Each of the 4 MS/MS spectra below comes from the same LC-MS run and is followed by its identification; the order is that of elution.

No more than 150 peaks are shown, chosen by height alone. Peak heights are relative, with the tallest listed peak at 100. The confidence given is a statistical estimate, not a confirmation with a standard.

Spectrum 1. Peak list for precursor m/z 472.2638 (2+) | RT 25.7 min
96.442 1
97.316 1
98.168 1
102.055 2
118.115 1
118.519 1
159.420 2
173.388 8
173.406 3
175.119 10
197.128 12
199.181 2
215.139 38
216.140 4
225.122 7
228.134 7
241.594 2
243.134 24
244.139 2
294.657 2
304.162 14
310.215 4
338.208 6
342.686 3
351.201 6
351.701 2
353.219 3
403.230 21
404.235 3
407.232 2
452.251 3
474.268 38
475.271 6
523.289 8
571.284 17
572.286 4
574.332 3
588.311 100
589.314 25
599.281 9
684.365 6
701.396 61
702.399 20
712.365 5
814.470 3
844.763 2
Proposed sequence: ELINAVER
Confidence: secure, 99%
Lower-ranked matches: nothing close
Intensity explained: 87%
Ions assigned:
* 175.119 = y1 +R
* 304.162 = y2 +E
* 403.230 = y3 +V
* 474.268 = y4 +A
* 588.311 = y5 +N
* 294.657 = y5++
* 701.396 = y6 +I
* 351.201 = y6++
* 814.470 = y7 +L
* 243.134 = b2 +EL
* 571.284 = y5-NH3
* 684.365 = y6-NH3
* 342.686 = y6-NH3++
* 225.122 = b2-H2O
* 338.208 = b3-H2O
* 452.251 = b4-H2O
* 523.289 = b5-H2O
* 102.055 = a1
* 215.139 = a2
* 228.134 = int IN
* 216.140 = a2 isotope
* 244.139 = b2 isotope
* 351.701 = y6++ isotope
* 404.235 = y3 isotope
* 475.271 = y4 isotope
* 572.286 = y5-NH3 isotope
* 589.314 = y5 isotope
* 702.399 = y6 isotope

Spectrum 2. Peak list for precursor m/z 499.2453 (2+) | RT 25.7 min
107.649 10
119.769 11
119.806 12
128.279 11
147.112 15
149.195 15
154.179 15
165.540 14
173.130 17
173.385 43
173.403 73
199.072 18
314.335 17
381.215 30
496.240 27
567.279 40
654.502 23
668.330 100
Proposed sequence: ESLTADSFK
Confidence: secure, 99%
Lower-ranked matches: nothing close
Intensity explained: 47%
Ions assigned:
* 147.112 = y1 +K
* 381.215 = y3 +SF
* 496.240 = y4 +D
* 567.279 = y5 +A
* 668.330 = y6 +T
* 199.072 = b2-H2O

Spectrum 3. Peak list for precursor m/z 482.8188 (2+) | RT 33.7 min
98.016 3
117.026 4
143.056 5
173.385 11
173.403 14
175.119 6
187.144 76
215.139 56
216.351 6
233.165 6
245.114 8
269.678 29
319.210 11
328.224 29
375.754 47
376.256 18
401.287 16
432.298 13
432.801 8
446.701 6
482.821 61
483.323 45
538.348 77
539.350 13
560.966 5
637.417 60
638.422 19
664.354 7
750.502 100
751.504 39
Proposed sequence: TLLVHLLR
Confidence: secure, 99%
Lower-ranked matches: nothing close
Intensity explained: 91%
Ions assigned:
* 175.119 = y1 +R
* 401.287 = y3 +LL
* 538.348 = y4 +H
* 269.678 = y4++
* 637.417 = y5 +V
* 319.210 = y5++
* 750.502 = y6 +L
* 375.754 = y6++
* 432.298 = y7++ +L
* 215.139 = b2 +TL
* 328.224 = b3 +L
* 187.144 = a2
* 482.821 = precursor++
* 376.256 = y6++ isotope
* 432.801 = y7++ isotope
* 483.323 = precursor++ isotope
* 539.350 = y4 isotope
* 638.422 = y5 isotope
* 751.504 = y6 isotope

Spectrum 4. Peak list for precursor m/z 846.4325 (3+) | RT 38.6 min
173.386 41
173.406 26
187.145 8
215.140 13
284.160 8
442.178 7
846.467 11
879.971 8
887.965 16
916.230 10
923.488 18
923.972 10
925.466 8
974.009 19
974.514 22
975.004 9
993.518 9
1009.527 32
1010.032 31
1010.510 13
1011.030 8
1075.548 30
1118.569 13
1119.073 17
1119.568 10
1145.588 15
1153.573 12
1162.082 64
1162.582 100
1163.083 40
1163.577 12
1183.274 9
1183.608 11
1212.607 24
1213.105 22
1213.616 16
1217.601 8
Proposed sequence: LTSSMATSLTGLKSDTFTAYLNSK
Confidence: probable, 90%
Lower-ranked matches: nothing close
Intensity explained: 69%
Ions assigned:
* 879.971 = y16++
* 923.488 = y17++ +S
* 974.009 = y18++ +T
* 1009.527 = y19++ +A
* 1118.569 = y21++ +SM
* 1162.082 = y22++ +S
* 1212.607 = y23++ +T
* 215.140 = b2 +LT
* 1153.573 = y22-NH3++
* 284.160 = b3-H2O
* 1145.588 = b12-H2O
* 187.145 = a2
* 974.514 = y18++ isotope
* 1010.032 = y19++ isotope
* 1119.073 = y21++ isotope
* 1119.568 = y21++ 2nd isotope
* 1162.582 = y22++ isotope
* 1163.083 = y22++ 2nd isotope
* 1163.577 = y22++ 3rd isotope
* 1213.105 = y23++ isotope
* 1213.616 = y23++ 2nd isotope

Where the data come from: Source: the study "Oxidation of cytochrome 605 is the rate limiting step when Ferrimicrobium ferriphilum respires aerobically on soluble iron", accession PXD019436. Organism: Ferrimicrobium acidiphilum DSM 19497. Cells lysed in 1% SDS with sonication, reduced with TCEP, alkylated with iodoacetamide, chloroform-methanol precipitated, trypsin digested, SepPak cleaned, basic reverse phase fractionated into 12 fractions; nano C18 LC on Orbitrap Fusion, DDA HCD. The proteins underwent trypsin digestion. Mass spectrometer: Orbitrap Fusion. Fragmentation method: HCD.